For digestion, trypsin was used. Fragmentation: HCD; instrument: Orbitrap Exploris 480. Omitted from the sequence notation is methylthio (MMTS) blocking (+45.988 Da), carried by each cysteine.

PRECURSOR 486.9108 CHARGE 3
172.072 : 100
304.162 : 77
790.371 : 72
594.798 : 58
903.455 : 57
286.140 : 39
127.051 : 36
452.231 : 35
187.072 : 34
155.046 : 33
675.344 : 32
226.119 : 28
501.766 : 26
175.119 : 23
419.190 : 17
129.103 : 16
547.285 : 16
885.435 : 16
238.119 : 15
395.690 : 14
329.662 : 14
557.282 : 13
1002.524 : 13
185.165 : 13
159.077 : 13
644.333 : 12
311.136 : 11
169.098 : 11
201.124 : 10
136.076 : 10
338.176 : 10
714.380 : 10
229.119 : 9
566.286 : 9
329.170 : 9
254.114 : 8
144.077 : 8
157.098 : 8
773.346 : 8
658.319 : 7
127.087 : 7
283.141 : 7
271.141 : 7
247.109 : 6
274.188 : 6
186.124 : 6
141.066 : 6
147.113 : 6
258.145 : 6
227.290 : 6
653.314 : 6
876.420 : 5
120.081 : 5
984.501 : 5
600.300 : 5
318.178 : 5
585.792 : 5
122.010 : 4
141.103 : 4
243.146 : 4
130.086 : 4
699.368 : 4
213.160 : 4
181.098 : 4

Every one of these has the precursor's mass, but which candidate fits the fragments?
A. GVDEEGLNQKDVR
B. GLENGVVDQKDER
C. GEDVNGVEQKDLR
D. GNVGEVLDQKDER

D.

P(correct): 99%
Matched peaks: 175.119 -> y1+; 304.162 -> y2+; 419.190 -> y3+; 547.285 -> y4+; 675.344 -> y5+; 338.176 -> y5++; 790.371 -> y6+; 395.690 -> y6++; 903.455 -> y7+; 452.231 -> y7++; 1002.524 -> y8+; 501.766 -> y8++; 566.286 -> y9++; 594.798 -> y10++; 644.333 -> y11++; 172.072 -> b2+; 271.141 -> b3+; 658.319 -> y5-NH3+; 329.170 -> y5-H2O++; 329.662 -> y5-NH3++; 773.346 -> y6-NH3+; 557.282 -> y9-H2O++; 585.792 -> y10-H2O++; 155.046 -> b2-NH3+; 254.114 -> b3-NH3+; 311.136 -> b4-NH3+; 144.077 -> a2+; 243.146 -> a3+; 129.103 -> int(VG-CO); 157.098 -> int(VG); 159.077 -> int(GE-CO); 185.165 -> int(VL-CO); 187.072 -> int(GE); 201.124 -> int(EV-CO); 213.160 -> int(VL); 229.119 -> int(EV); 286.140 -> int(VGE)